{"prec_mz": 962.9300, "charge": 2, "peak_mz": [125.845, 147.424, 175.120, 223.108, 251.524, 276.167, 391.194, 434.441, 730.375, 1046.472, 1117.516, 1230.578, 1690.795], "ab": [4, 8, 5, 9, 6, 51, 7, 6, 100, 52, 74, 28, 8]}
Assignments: y1 175.120, y2 276.167, y3 391.194, y6 730.375, y9 1046.472, y10 1117.516, y11 1230.578, a2 223.108
Peptide: SYDSNQLASNDPIEDTR, probability 90%
Mods: none | Molecular formula: C78H121N23O34 | Error: +0.4 ppm | Share of listed intensity explained: 91% | Bonds covered: 7 of 16 | Stretches of unproven order: S1-Q6, S9-D11, P12-E14

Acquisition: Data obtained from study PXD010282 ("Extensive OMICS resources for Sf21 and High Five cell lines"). Species listed for the study: Spodoptera frugiperda and Trichoplusia ni. Sample details: strain: High Five; material: cells; extract: tryptic peptides, high pH reversed-phase prefractionated; method: MaxQuant Andromeda peak list, HCD FTMS. The digesting enzyme was trypsin. Note that fragments of known charge are reported as if singly charged.